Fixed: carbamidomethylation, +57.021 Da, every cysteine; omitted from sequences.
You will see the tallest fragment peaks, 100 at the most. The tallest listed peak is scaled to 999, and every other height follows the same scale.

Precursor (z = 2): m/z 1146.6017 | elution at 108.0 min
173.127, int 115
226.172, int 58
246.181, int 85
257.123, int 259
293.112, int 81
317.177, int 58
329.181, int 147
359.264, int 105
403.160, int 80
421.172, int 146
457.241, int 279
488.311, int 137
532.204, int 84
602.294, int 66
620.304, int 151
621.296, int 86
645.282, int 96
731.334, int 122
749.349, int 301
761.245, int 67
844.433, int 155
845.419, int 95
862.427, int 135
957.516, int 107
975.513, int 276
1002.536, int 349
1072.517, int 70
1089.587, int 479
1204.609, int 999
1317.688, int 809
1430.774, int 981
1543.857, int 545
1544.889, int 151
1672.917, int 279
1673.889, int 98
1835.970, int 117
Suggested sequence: SLQQYEILLDSGTNELEIVK (very high)
Precursor mass error: -0.4 ppm
Explained intensity: 91%
Organism: Bacillus subtilis
Residues whose order the peaks leave open: S1-Q3, G12-L16, V19-K20
Peak assignments: {"a2": 173.127, "y2": 246.181, "QQ internal": 257.123, "YE internal": 293.112, "b3": 329.181, "y3": 359.264, "QYE-H2O internal": 403.160, "QYE internal": 421.172, "b4": 457.241, "y4": 488.311, "b5-H2O": 602.294, "b5": 620.304, "b6-H2O": 731.334, "b6": 749.349, "b7-H2O": 844.433, "b7-NH3": 845.419, "b7": 862.427, "b8-H2O": 957.516, "b8": 975.513, "y9": 1002.536, "y10": 1089.587, "y11": 1204.609, "y12": 1317.688, "y13": 1430.774, "y14": 1543.857, "y15": 1672.917, "y16": 1835.970}

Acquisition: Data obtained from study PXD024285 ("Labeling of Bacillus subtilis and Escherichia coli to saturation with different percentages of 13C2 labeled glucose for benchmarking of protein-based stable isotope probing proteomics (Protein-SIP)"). The study covers Escherichia coli and Bacillus subtilis subsp. subtilis 6051-HGW. The sample: strain: ATCC 6051; material: cells; medium: Bacillus minimal medium with glucose; treatment: glucose-2-13C labeling; dose: 0% 13C2 glucose (natural abundance). The sample was digested using trypsin. Acquisition details: instrument Q Exactive Plus, fragmentation HCD.